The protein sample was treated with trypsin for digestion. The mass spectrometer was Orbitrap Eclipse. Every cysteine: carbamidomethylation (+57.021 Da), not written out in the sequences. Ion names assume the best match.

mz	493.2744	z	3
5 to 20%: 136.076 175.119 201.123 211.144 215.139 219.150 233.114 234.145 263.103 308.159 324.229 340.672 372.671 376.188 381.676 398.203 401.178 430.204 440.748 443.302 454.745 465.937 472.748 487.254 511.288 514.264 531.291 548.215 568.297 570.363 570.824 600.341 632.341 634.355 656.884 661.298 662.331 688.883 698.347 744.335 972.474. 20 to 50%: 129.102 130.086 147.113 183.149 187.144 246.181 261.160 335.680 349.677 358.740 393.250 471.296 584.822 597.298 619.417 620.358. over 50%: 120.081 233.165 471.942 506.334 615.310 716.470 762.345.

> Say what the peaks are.
147.113: y(1)+, 246.181: y(2)+, 393.250: y(3)+, 506.334: y(4)+, 619.417: y(5)+, 716.470: y(6)+, 358.740: y(6)++, 632.341: y(10)++, 688.883: y(11)++, 215.139: b(2)+, 615.310: b(5)+, 308.159: b(5)++, 762.345: b(6)+, 381.676: b(6)++, 430.204: b(7)++, 972.474: b(8)+, 129.102: y(1)-H2O+, 130.086: y(1)-NH3+, 600.341: y(10)-CH4SO++, 656.884: y(11)-CH4SO++, 597.298: b(5)-H2O+, 698.347: b(6)-CH4SO+, 744.335: b(6)-H2O+, 372.671: b(6)-H2O++, 187.144: a(2)+, 471.942: precursor-CH4SO+++, 183.149: int. PL-CO, 211.144: int. PL, 233.165: int. IF-CO, 261.160: int. IF, 324.229: int. PLI, 401.178: int. RED, 471.296: int. PLIF, 514.264: int. LRED, 548.215: int. REDM[Oxidation], 570.363: int. PLIFV, 120.081: imm. F

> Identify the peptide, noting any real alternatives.
- TLREDM[Oxidation]PLIFVK | 99%

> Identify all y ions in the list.
y1, y2, y3, y4, y5, y6, y10 and y11.

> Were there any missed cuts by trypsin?
The count is 1, after R3.

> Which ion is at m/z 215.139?
The ion b(2)+ accounts for m/z 215.139: the first 2 residues (TL), charge 1+.